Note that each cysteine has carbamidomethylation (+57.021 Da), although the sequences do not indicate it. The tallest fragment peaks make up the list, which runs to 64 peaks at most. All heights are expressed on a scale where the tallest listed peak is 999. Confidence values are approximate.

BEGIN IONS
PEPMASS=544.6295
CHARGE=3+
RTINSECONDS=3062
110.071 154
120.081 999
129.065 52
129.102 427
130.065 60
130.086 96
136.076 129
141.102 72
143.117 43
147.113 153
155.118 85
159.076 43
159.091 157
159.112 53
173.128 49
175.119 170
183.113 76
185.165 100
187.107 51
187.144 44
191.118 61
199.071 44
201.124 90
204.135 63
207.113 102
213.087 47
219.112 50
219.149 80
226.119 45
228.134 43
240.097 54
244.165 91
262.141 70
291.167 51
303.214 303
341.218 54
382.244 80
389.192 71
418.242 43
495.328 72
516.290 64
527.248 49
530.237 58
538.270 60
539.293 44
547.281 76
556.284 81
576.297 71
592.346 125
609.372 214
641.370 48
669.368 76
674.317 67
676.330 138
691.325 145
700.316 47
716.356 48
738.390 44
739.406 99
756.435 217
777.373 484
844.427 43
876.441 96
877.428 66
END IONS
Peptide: [Delta:H(2)C(2)]-KGVAINFVTEEDKR (0.30); else anything else (0.70)
Measured neutral mass: 1630.867 Da
Annotation:
120.081,imm F
155.118,b1
173.128,internal VT-CO
175.119,y1
183.113,b4-NH3++
201.124,internal VT
228.134,internal IN
303.214,y2
341.218,internal GVAI
382.244,b4
389.192,y6++
418.242,y3
495.328,b5
547.281,y4
592.346,b6-NH3
609.372,b6
676.330,y5
739.406,b7-NH3
756.435,b7
777.373,y6
876.441,y7

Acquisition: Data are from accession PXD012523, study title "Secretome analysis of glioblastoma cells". Sample organism: Homo sapiens. Conditions of this sample: strain: LN308 glioblastoma cell line; material: conditioned medium (secretome); medium: serum-free DMEM; extract: ethanol-precipitated proteins, tryptic digest. Proteins were digested with trypsin. The measurements used Q Exactive as the mass spectrometer and HCD for fragmentation.